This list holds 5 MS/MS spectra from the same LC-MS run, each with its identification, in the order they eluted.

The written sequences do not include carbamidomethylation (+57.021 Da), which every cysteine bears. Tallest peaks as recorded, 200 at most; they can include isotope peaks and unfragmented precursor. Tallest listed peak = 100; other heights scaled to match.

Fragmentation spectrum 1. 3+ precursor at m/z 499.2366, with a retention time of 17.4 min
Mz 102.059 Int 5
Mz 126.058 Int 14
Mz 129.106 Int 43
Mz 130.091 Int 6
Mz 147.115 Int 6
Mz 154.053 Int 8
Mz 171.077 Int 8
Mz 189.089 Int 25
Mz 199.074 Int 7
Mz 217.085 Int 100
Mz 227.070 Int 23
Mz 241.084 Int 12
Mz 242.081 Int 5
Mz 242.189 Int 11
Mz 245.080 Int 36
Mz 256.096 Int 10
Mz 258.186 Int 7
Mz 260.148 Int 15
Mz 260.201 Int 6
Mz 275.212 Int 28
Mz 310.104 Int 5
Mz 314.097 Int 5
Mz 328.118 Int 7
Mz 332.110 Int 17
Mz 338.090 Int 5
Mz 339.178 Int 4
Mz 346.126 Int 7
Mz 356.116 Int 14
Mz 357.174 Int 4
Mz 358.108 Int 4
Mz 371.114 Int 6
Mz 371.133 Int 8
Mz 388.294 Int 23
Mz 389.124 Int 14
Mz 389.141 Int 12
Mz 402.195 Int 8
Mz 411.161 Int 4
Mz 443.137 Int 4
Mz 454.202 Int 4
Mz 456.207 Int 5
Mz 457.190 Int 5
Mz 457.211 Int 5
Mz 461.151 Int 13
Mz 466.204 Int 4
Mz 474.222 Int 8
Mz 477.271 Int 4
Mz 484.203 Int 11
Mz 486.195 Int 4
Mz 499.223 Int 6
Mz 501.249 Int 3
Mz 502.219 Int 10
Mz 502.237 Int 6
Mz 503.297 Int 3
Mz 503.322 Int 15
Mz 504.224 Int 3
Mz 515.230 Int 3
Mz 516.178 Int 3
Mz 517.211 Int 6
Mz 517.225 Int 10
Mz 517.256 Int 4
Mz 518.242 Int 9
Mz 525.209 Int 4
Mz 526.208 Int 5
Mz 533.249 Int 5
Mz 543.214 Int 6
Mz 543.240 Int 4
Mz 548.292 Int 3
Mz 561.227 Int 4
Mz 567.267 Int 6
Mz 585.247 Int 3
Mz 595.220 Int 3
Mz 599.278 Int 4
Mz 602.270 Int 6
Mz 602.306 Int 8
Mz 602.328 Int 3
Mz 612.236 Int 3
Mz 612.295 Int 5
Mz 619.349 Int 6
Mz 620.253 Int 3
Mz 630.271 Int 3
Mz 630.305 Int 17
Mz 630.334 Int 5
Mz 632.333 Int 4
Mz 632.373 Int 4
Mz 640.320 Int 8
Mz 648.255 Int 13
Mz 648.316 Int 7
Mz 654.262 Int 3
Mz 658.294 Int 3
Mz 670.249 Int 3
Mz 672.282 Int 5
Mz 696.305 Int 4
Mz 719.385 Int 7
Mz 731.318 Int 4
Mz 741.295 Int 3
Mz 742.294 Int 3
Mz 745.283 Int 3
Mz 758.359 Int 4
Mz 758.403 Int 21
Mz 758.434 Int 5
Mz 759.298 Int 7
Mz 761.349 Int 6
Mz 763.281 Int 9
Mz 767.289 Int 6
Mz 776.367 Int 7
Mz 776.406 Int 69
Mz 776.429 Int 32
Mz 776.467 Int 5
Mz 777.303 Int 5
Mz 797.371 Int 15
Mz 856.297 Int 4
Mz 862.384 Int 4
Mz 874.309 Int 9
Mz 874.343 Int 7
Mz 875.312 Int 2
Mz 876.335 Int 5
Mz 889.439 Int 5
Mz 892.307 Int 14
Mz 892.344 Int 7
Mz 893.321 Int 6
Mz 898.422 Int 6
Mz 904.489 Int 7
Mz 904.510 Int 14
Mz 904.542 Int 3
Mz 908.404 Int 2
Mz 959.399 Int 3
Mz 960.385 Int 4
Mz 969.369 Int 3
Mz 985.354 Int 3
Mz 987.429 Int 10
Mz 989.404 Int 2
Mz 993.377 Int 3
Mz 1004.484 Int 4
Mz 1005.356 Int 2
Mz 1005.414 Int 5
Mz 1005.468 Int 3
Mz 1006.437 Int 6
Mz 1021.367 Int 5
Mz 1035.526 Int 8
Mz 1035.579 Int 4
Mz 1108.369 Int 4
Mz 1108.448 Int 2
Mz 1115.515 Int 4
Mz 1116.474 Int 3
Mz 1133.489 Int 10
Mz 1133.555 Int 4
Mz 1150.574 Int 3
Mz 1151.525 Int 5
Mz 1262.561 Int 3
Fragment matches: 147.115 y(1), 189.089 a(2), 199.074 b(2)-18, 217.085 b(2), 258.186 y(2)-17, 275.212 y(2), 314.097 internal SED-18, 328.118 b(3)-18, 332.110 internal SED, 346.126 b(3), 388.294 y(3), 443.137 b(4)-18, 461.151 b(4), 503.322 y(4), 632.373 y(5), 640.320 y(11)^2, 719.385 y(6), 758.403 y(7)-18, 759.298 b(7)-18, 776.406 y(7), 777.303 b(7), 904.510 y(8), 993.377 b(9), 1133.555 y(10)-17, 1150.574 y(10)
Rank 1: SEEDMKGSEDLKK
Assignment confidence: confident

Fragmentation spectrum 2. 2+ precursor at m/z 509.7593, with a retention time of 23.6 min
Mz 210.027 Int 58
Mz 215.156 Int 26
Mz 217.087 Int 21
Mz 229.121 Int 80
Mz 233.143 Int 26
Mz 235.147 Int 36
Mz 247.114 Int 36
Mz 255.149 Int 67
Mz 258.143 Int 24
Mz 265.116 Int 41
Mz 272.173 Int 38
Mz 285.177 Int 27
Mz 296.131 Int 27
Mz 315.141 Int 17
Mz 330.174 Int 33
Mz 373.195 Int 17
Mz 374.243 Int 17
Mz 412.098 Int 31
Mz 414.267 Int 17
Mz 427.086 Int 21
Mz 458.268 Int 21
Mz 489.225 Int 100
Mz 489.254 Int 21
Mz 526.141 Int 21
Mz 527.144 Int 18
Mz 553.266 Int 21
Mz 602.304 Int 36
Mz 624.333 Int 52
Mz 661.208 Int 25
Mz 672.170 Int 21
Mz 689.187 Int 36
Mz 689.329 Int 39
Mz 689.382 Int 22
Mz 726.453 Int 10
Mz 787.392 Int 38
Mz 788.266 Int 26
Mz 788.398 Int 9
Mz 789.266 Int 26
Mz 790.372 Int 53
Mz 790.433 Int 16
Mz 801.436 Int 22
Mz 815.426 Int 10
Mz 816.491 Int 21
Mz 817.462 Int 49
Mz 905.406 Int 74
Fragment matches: 229.121 b(2), 255.149 y(2)-17, 258.143 internal SLG, 272.173 y(2), 489.225 y(4), 602.304 y(5), 689.329 y(6), 790.372 y(7), 905.406 y(8)
Rank 1: LDTSLGCPR
Assignment confidence: fairly confident

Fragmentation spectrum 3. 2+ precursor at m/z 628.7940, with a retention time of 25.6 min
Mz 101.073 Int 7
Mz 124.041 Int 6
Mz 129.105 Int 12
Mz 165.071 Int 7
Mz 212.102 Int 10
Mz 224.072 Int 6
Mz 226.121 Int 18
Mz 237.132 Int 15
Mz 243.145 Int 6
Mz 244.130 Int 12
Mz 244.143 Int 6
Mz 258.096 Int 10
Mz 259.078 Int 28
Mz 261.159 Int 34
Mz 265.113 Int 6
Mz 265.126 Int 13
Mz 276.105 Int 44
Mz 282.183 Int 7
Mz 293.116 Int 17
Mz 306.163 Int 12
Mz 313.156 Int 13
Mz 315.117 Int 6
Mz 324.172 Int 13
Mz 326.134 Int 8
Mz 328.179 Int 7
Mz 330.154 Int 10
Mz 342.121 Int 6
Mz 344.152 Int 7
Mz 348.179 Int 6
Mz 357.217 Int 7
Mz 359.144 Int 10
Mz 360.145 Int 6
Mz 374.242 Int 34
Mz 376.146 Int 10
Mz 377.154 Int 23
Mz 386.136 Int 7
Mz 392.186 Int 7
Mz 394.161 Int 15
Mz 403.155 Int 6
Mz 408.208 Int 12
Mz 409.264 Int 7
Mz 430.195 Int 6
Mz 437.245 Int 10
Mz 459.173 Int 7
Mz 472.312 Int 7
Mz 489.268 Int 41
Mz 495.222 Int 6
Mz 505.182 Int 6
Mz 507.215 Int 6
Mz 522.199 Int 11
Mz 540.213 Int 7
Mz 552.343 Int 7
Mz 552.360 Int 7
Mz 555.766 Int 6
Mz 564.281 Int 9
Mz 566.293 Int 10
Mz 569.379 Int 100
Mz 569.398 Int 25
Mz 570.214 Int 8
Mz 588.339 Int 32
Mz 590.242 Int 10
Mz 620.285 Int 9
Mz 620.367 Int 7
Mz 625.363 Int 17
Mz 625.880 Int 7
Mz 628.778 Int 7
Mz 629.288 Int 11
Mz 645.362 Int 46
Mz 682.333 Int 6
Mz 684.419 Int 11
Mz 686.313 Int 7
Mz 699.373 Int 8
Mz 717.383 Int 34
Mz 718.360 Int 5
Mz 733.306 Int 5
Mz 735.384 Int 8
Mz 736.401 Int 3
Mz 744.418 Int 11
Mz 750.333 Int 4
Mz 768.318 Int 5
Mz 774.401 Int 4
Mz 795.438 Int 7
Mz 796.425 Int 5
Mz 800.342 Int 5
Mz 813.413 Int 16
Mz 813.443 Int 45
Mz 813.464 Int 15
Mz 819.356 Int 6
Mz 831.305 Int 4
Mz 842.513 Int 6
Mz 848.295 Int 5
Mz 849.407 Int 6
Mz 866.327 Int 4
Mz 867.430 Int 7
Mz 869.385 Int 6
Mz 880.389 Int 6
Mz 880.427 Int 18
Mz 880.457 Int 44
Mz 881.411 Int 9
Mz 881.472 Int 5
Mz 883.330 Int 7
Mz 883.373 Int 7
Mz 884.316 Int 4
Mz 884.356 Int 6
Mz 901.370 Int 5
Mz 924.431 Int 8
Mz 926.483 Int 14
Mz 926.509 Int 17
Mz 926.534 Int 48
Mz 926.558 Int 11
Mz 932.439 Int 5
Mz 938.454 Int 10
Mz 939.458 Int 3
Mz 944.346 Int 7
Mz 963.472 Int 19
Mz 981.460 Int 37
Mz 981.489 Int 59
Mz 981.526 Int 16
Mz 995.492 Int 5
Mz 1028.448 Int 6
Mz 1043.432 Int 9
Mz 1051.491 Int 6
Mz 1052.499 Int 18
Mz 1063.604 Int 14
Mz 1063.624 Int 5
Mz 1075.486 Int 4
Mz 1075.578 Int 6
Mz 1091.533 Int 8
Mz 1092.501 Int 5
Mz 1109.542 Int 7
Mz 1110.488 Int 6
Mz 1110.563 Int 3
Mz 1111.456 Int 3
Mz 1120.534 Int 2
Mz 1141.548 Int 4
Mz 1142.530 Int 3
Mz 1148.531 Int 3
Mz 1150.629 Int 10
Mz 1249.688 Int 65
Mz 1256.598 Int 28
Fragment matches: 101.073 Imm-Q, 129.105 y(1)-18, 212.102 b(2)-64, 243.145 y(2)-18, 244.130 y(2)-17, 258.096 b(2)-18, 259.078 b(2)-17, 261.159 y(2), 276.105 b(2), 357.217 y(3)-17, 359.144 b(3)-18, 374.242 y(3), 377.154 b(3), 392.186 internal YEV, 394.161 internal TYE, 489.268 y(4), 507.215 internal YEVD, 522.199 b(4)-18, 540.213 b(4), 588.339 y(5), 620.285 p-17^2, 699.373 y(6)-18, 717.383 y(6), 768.318 b(6), 819.356 b(7)-64, 866.327 b(7)-17, 880.427 y(7), 883.373 b(7), 932.439 b(8)-64, 963.472 y(8)-18, 981.489 y(8), 1091.533 y(9)-18, 1109.542 y(9), 1110.488 b(9), 1256.598 p
Rank 1: M[+15.9949]QTYEVDLNK
Assignment confidence: confident

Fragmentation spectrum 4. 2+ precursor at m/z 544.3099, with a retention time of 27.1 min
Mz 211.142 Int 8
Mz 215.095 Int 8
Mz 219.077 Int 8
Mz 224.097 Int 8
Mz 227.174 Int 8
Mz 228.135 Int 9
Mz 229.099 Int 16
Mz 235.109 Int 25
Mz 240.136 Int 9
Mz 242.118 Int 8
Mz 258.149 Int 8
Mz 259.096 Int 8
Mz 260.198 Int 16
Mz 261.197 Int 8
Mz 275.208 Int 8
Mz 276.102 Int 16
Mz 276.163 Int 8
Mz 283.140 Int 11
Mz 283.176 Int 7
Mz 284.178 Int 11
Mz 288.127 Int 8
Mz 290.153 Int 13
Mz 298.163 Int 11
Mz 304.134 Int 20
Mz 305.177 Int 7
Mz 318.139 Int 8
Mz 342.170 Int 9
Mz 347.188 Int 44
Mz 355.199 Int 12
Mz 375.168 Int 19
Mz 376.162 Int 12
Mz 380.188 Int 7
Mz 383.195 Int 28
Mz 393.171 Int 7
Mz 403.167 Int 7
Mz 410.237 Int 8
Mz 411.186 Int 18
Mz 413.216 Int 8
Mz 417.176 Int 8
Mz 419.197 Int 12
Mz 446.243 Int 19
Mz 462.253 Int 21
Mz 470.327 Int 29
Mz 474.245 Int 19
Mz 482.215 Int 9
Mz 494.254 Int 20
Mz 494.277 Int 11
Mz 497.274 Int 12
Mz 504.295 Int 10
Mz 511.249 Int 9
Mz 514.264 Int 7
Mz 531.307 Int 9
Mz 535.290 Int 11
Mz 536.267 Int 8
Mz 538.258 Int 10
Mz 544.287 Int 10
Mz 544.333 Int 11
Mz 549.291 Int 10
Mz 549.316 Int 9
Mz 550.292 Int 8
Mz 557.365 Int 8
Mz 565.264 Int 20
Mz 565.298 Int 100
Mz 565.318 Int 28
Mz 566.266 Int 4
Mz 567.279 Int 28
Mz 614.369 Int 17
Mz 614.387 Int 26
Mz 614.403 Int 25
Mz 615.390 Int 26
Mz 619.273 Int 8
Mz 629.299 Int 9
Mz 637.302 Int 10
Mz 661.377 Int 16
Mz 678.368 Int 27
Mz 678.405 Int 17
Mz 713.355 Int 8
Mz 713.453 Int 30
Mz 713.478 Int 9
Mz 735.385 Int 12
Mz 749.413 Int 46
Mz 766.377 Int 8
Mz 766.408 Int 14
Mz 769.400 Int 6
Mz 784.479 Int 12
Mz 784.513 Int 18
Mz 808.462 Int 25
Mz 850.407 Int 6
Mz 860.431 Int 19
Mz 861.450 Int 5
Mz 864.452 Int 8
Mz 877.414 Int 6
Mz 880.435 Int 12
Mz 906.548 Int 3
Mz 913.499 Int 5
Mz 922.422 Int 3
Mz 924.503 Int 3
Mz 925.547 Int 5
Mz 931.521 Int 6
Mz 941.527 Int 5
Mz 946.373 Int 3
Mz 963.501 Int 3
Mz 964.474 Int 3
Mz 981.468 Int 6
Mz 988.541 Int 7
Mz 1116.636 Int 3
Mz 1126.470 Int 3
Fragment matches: 240.136 b(3)-64, 260.198 y(2), 304.134 b(3), 375.168 b(4), 410.237 b(5)-64, 446.243 a(5), 470.327 y(4), 474.245 b(5), 557.365 y(5), 614.387 y(6), 713.453 y(7), 784.479 y(8), 913.499 y(9)-18, 931.521 y(9), 941.527 b(10), 988.541 y(10)
Rank 1: VGM[+15.9949]AVGSPLLK
Assignment confidence: fairly confident

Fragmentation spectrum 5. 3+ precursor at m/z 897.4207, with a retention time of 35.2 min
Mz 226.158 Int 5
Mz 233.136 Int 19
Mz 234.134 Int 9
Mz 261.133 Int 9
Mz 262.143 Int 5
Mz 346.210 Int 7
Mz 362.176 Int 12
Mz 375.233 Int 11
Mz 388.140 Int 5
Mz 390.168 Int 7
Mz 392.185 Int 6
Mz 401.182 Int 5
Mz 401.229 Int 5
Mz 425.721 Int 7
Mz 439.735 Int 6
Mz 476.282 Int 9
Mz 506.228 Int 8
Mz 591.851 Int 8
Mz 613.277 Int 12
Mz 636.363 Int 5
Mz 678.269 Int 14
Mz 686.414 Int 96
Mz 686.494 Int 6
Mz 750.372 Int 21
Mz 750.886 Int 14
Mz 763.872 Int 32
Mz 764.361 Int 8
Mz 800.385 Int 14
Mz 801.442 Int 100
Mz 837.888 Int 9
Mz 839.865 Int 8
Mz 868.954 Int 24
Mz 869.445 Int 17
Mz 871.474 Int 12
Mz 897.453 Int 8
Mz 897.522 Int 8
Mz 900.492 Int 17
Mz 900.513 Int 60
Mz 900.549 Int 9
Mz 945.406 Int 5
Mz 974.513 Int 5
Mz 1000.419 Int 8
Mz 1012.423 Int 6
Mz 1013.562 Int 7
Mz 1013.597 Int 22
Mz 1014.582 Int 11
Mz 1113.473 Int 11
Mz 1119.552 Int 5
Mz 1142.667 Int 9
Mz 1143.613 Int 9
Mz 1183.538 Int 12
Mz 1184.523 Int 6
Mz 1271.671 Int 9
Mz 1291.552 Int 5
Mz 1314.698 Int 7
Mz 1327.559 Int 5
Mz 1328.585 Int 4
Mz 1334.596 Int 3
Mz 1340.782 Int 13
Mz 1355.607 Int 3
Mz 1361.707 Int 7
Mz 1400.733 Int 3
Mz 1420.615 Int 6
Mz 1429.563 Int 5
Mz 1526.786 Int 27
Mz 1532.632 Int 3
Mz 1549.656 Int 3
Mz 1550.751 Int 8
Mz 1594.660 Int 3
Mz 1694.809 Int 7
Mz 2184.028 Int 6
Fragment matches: 233.136 a(2), 362.176 b(3), 375.233 y(3), 401.182 b(4)-18, 401.229 y(7)^2, 476.282 y(4), 506.228 b(5), 678.269 b(7), 686.414 y(6), 801.442 y(7), 900.513 y(8), 945.406 b(17)^2, 1013.597 y(9), 1271.671 y(11), 1400.733 y(12)
Rank 1: M[+15.9949]LTGSGDPKEEEEEELVDPLTTVR
Assignment confidence: fairly confident

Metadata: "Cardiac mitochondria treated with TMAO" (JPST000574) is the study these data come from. Sample from Mus musculus. Conditions of this sample: run type: fraction series; material: cardiac mitochondria; extract: SDS-PAGE in-gel tryptic digest. Proteolysis was carried out with trypsin. Recorded on TripleTOF 5600.